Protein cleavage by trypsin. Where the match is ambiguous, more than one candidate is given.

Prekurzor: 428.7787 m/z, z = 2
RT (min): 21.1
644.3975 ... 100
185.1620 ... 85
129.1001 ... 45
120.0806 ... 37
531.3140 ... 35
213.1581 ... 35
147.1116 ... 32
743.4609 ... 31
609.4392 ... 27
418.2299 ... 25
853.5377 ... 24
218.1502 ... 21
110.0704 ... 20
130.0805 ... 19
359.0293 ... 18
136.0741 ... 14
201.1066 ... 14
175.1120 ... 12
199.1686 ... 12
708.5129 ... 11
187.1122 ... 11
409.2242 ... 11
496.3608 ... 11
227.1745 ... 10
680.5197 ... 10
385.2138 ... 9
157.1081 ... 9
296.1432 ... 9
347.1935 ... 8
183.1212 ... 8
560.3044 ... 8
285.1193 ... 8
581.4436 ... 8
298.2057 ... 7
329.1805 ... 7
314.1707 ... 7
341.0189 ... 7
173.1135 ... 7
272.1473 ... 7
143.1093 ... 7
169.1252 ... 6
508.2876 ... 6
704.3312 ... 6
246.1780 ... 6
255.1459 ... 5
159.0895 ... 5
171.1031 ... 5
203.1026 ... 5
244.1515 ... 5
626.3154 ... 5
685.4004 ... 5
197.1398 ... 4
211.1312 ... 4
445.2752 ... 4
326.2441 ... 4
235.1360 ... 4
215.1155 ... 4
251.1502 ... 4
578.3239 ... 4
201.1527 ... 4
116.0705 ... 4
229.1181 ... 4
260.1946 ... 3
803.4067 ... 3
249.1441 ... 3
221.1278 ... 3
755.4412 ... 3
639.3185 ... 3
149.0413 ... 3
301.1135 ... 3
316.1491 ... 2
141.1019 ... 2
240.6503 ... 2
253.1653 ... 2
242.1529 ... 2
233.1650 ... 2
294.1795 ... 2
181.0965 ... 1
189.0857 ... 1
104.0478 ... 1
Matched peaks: 147.1116 [y1 +K], 218.1502 [y2 +A], 347.1935 [y3 +E], 418.2299 [y4 +A], 531.3140 [y5 +L], 644.3975 [y6 +I], 743.4609 [y7 +V], 213.1581 [b2 +IV], 326.2441 [b3 +I], 329.1805 [y3-H2O], 201.1066 [y4-NH3++], 185.1620 [a2], 227.1745 [int. IL], 314.1707 [int. LAE]
Proposed peptide: IVILAEAK 0.99
Mods: none | Chemical formula: C40H73N9O11 | Monoisotopic mass: 855.5430 Da | Precursor error: -0.1 ppm | Intensity explained: 45% | Order taken from the database: none